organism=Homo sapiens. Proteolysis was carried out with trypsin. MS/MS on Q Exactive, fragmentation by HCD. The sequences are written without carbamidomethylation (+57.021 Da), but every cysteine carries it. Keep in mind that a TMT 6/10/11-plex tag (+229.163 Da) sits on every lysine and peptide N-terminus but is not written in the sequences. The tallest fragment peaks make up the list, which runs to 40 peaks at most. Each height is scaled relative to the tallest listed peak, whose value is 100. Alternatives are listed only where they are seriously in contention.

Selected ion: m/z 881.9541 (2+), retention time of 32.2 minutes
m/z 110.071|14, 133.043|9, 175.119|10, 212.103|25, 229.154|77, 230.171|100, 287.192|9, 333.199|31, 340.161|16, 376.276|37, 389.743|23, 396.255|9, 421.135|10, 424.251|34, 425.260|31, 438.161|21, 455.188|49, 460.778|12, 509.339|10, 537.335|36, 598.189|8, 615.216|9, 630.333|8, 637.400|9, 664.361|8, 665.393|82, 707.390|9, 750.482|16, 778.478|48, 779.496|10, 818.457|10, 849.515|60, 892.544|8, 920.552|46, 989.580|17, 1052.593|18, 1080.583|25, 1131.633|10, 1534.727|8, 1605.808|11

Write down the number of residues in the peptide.
Peptide length = 14 residues.

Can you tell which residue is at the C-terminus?
Leucine or isoleucine, L/I.

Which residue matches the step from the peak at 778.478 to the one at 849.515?
The peaks are 71.037 apart, matching alanine (A) with residue mass 71.037.

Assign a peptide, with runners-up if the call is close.
GHLQIAACPNQDPL (confident)

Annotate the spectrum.
230.171 cleaved tag
665.393 b4
229.154 y2
849.515 b6
455.188 internal PNQD
778.478 b5
920.552 b7
537.335 b3
424.251 b2
212.103 internal PN
1080.583 b8
1052.593 a8
340.161 internal PNQ
750.482 a5
110.071 immonium H
460.778 b7 2+
509.339 a3
133.043 immonium C(cam)
396.255 a2
287.192 b1
637.400 a4

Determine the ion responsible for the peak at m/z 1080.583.
mz=1080.583; ion=b8; description=the first 8 residues (GHLQIAAC), charge 1+

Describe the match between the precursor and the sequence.
-5.6 ppm, based on a calculated m/z of 881.9590.

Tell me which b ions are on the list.
b1, b2, b3, b4, b5, b6, b7 and b8.

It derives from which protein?
Superoxide dismutase [Mn], mitochondrial (SOD2, P04179), residues 157 to 170.